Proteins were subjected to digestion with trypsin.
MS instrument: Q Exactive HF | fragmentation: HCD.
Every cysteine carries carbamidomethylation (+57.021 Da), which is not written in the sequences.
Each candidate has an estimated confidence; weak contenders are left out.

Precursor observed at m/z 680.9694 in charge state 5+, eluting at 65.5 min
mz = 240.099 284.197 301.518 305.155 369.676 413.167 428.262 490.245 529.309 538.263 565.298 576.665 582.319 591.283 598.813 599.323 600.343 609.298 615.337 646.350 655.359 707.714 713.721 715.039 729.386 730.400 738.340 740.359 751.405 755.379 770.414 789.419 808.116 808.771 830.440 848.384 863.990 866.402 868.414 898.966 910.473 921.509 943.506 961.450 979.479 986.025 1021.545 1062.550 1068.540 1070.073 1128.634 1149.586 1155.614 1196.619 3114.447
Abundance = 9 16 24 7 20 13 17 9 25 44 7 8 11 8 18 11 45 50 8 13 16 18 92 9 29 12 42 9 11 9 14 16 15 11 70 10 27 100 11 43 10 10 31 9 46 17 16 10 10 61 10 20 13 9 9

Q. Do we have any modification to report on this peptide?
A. No, none to report.

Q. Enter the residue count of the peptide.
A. Residue count: 32.

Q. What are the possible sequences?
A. HSLAEAEQLLGLPAEDVRELTGKLTEATGPVR
Confidence: secure
Alternative assignments: none in contention

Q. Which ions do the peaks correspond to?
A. 428.262 (y4), 529.309 (y5 +T), 600.343 (y6 +A), 729.386 (y7 +E), 830.440 (y8 +T), 943.506 (y9 +L), 1128.634 (y11 +GK), 615.337 (y12 2+ +T), 863.990 (y16 2+), 921.509 (y17 2+ +D), 986.025 (y18 2+ +E), 1021.545 (y19 2+ +A), 1070.073 (y20 2+ +P), 713.721 (y20 3+), 751.405 (y21 3+ +L), 770.414 (y22 3+ +G), 808.116 (y23 3+ +L), 538.263 (b5), 609.298 (b6 +A), 305.155 (b6 2+), 738.340 (b7 +E), 369.676 (b7 2+), 866.402 (b8 +Q), 979.479 (b9 +L), 490.245 (b9 2+), 1149.586 (b11 +LG), 591.283 (b6-H2O), 848.384 (b8-H2O), 284.197 (int LLG), 413.167 (int PAED)